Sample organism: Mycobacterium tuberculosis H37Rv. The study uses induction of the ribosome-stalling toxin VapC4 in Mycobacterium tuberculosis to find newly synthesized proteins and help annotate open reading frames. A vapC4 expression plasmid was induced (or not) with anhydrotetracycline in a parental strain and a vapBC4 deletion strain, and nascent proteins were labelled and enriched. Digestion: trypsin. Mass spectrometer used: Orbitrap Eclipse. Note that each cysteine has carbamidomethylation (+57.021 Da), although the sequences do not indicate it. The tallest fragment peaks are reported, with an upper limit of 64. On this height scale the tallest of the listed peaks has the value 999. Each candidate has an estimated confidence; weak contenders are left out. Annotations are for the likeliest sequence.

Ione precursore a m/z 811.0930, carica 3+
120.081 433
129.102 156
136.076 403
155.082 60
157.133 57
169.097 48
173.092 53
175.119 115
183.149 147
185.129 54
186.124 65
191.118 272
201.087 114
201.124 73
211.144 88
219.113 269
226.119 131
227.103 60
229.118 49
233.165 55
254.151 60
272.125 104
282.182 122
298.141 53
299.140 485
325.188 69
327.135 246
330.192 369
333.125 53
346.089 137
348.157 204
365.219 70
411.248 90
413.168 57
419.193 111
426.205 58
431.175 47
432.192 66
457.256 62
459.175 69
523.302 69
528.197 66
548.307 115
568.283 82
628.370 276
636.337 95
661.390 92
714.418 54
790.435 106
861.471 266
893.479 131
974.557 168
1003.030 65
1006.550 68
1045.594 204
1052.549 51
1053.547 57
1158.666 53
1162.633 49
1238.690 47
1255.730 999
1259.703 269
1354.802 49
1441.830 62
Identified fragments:
- y1, 175.119
- y3, 411.248
- y4, 548.307
- y5, 661.390
- y6, 790.435
- y7, 861.471
- y8, 974.557
- y9, 1045.594
- y9(2+), 523.302
- y11, 1255.730
- y11(2+), 628.370
- y12, 1354.802
- y13, 1441.830
- b2, 219.113
- b3, 348.157
- b4, 419.193
- a2, 191.118
- internal AL-CO, 157.133
- internal AE-CO, 173.092
- internal PI-CO, 183.149
- internal AL, 185.129
- internal AE, 201.087
- internal LS, 201.124
- internal PI, 211.144
- internal LD, 229.118
- internal AEA, 272.125
- internal PIA, 282.182
- internal DDD, 346.089
- internal DDLS, 431.175
- internal LDDD, 459.175
- F immonium, 120.081
Proposed peptides:
#1 FAEALDDDLSVPIALAEIHHVR (prob. 99%)
Mass error: +1.2 ppm | Backbone bonds with an ion: 14 of 21 | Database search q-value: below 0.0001 | Protein's organism: Mycobacterium tuberculosis | Stretches of unproven order: F1-A2, L5-L9, P12-I13, H20-V21